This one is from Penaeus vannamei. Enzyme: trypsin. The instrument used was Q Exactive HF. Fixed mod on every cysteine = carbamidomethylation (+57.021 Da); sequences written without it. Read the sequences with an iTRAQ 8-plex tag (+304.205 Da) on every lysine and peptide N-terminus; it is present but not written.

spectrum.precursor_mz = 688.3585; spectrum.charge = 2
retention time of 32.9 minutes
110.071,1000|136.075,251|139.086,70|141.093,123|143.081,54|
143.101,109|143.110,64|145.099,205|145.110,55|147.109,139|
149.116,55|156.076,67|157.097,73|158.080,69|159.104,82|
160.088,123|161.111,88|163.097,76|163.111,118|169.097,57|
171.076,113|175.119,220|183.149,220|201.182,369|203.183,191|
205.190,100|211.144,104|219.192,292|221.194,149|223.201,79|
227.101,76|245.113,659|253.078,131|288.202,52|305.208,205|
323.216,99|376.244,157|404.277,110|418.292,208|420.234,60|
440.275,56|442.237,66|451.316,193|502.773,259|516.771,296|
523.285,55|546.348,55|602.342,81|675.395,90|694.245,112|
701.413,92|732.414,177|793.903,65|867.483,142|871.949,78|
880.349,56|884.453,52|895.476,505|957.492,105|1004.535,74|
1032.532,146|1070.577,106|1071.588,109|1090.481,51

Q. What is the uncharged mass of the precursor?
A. 1374.702 Da, calculated as (m/z − 1.00728) × 2.

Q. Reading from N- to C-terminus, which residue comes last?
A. E, that is, glutamate.

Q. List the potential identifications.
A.
1. LQEGYHVPE, secure

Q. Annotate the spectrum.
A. 110.071 [immonium H] | 136.075 [immonium Y] | 227.101 [y2-H2O] | 245.113 [y2] | 305.208 [tag ion] | 418.292 [b1] | 516.771 [b6++] | 546.348 [b2] | 675.395 [b3] | 732.414 [b4] | 867.483 [a5] | 895.476 [b5] | 1004.535 [a6] | 1032.532 [b6]

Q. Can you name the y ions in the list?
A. y2.